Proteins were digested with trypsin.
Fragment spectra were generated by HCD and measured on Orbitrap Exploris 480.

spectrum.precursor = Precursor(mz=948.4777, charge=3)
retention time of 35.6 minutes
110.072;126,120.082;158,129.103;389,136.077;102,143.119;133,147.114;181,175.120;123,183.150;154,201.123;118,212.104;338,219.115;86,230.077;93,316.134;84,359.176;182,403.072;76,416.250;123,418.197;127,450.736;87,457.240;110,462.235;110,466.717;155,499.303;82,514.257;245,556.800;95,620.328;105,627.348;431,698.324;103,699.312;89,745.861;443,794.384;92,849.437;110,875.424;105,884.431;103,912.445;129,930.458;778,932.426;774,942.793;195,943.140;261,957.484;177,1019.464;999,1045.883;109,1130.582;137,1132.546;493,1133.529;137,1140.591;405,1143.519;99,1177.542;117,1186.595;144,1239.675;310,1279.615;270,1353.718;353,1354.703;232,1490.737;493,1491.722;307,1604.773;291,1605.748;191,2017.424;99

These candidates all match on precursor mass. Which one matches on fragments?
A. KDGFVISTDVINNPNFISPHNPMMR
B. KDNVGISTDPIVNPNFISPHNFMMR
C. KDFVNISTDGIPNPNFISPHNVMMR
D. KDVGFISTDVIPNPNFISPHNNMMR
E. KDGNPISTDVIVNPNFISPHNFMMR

The answer is B, KDNVGISTDPIVNPNFISPHNFMMR. For the b and y ions, the match counts are 1 for A, 19 for B, 3 for C, 1 for D and 15 for E.

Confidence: confident, 99%
Assignments:
* 175.120 = y1
* 698.324 = y5
* 418.197 = y6++
* 932.426 = y7
* 466.717 = y7++
* 1019.464 = y8
* 1132.546 = y9
* 1279.615 = y10
* 1490.737 = y12
* 745.861 = y12++
* 1604.773 = y13
* 957.484 = y16++
* 457.240 = b4
* 514.257 = b5
* 627.348 = b6
* 930.458 = b9
* 1140.591 = b11
* 1239.675 = b12
* 620.328 = b12++
* 1353.718 = b13
* 1130.582 = b21++
* 912.445 = b9-H2O
* 942.793 = prec-NH3+++
* 201.123 = internal IS
* 212.104 = internal NP
* 230.077 = internal DN
* 359.176 = internal PNF
* 462.235 = internal NFIS
* 110.072 = imm H
* 120.082 = imm F